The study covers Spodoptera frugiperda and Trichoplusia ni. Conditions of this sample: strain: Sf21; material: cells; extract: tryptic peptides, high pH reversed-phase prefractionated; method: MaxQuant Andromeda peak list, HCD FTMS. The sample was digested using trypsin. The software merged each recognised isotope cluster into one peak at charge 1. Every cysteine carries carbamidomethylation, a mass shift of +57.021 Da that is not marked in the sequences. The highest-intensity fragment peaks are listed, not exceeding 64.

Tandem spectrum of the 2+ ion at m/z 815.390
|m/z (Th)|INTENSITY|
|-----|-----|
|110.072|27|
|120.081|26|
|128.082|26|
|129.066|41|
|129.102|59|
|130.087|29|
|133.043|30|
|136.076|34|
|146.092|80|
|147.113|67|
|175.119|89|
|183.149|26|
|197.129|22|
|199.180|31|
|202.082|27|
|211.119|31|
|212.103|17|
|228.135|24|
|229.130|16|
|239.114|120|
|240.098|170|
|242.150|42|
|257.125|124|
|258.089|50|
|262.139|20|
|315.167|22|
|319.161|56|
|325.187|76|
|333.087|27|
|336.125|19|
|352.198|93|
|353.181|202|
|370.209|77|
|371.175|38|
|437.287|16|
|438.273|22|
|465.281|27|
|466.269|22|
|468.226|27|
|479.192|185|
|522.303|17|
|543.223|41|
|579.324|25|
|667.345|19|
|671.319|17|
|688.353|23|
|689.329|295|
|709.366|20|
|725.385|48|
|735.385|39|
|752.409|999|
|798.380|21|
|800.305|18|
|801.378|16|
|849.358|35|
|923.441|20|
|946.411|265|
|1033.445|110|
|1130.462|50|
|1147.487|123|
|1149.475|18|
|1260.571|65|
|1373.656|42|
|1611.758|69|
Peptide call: QQLINSPCPICGDK
Match probability: 99%
Alternatives: none in contention
Modified residues: only the fixed ones | Bond coverage: 11 of 13 | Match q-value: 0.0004 | Residues the ladder does not order: P9-I10
Annotation: 147.11 = y1+ +K | 262.14 = y2+ +D | 319.16 = y3+ +G | 479.19 = y4+ +C | 689.33 = y6+ +PI | 849.36 = y7+ +C | 946.41 = y8+ +P | 1033.45 = y9+ +S | 1147.49 = y10+ +N | 1260.57 = y11+ +I | 1373.66 = y12+ +L | 257.13 = b2+ +QQ | 370.21 = b3+ +L | 129.10 = y1-H2O+ | 130.09 = y1-NH3+ | 671.32 = y6-H2O+ | 1130.46 = y10-NH3+ | 239.11 = b2-H2O+ | 240.10 = b2-NH3+ | 352.20 = b3-H2O+ | 353.18 = b3-NH3+ | 465.28 = b4-H2O+ | 466.27 = b4-NH3+ | 579.32 = b5-H2O+ | 667.35 = b6-NH3+ | 923.44 = b8-H2O+ | 229.13 = a2+ | 202.08 = int(NS) | 228.14 = int(IN) | 242.15 = int(QL) | 258.09 = int(PC) | 315.17 = int(INS) | 333.09 = int(CGD) | 371.18 = int(CPI) | 468.23 = int(PCPI) | 543.22 = int(PICGD) | 133.04 = imm C(cam)